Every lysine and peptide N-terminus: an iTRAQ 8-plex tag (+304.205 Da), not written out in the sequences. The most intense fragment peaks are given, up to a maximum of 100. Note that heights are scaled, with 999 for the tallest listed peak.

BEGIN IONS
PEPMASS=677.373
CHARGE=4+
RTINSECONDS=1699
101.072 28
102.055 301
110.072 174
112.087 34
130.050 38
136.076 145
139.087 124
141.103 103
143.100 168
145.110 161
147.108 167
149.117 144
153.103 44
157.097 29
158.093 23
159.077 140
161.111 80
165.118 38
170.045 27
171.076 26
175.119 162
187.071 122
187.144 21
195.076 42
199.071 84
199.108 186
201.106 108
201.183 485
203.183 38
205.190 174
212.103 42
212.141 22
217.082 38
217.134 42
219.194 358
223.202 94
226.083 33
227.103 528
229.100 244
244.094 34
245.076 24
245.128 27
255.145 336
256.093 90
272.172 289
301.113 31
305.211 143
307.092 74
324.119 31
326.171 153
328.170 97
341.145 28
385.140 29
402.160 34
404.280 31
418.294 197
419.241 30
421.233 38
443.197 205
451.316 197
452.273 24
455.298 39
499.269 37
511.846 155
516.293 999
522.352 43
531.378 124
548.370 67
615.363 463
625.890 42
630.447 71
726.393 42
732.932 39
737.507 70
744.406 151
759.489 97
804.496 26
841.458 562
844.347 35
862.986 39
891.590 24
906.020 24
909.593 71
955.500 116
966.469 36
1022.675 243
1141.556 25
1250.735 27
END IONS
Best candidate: KATIPMVDTGENPEVPFPR 99%
Intensity explained: 47% | Cleavages seen: 14 of 18 | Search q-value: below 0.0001 | From protein: V-type proton ATPase subunit a (A0A3Q1FTF3) | Location: 74-92 | Organism: Acanthochromis polyacanthus | Precursor neutral mass: 2705.463 Da
Explained peaks:
* 175.119 = y1
* 272.172 = y2
* 419.241 = y3
* 516.293 = y4
* 615.363 = y5
* 744.406 = y6
* 841.458 = y7
* 421.233 = y7^2
* 955.500 = y8
* 1141.556 = y10
* 737.507 = b1
* 909.593 = b3
* 455.298 = b3^2
* 1022.675 = b4
* 511.846 = b4^2
* 625.890 = b6^2
* 732.932 = b8^2
* 158.093 = y1-17
* 255.145 = y2-17
* 499.269 = y4-17
* 726.393 = y6-18
* 891.590 = b3-18
* 301.113 = GEN internal
* 326.171 = PEV internal
* 328.170 = PMV internal
* 341.145 = ENP internal
* 402.160 = TGEN internal
* 443.197 = PMVD internal
* 102.055 = E immonium
* 112.087 = R-17 immonium
* 305.211 = cleaved tag

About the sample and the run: The sample under study is from Acanthochromis polyacanthus. Sample details: material: whole brain; time: juvenile, 5 weeks old; extract: protein, tryptic peptides, SCX fractionated; mixed channels: control and elevated CO2 (short-term, long-term, inter-generational) for sensitive and tolerant parental phenotypes. Protease used: trypsin. Which instrument? Q Exactive HF.